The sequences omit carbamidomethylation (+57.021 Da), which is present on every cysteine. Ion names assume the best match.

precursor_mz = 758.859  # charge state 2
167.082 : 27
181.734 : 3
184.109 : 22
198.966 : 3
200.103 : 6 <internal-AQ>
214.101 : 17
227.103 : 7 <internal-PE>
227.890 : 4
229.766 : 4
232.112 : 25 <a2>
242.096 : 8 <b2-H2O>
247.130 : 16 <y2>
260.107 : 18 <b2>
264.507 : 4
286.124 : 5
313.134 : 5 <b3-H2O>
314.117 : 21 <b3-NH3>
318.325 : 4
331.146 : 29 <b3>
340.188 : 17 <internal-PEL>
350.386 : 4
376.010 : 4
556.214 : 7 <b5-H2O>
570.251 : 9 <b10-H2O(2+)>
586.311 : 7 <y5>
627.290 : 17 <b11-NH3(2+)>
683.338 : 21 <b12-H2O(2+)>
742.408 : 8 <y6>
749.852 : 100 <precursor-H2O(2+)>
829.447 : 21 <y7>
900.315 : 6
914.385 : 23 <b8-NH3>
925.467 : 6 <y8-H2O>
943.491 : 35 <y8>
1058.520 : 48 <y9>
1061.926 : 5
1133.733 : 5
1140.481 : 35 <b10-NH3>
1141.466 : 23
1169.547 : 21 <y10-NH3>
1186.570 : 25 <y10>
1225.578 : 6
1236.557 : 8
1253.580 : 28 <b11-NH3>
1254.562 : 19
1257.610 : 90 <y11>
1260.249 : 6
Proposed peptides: {"QMAQN[Deamidated]NSRPELLD": "very high, 98%"}
Monoisotopic mass: 1515.6988 Da
Intensity explained: 79%
Backbone bonds with an ion: 8 of 12
Protein: Transmembrane protein 25 (TMEM25, Q86YD3)
Residues: 320-332
Species: Homo sapiens
Order not shown by the fragments: Q1-M2, P9-L11, L12-D13

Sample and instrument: Species sampled: Homo sapiens. Fragmentation technique: HCD.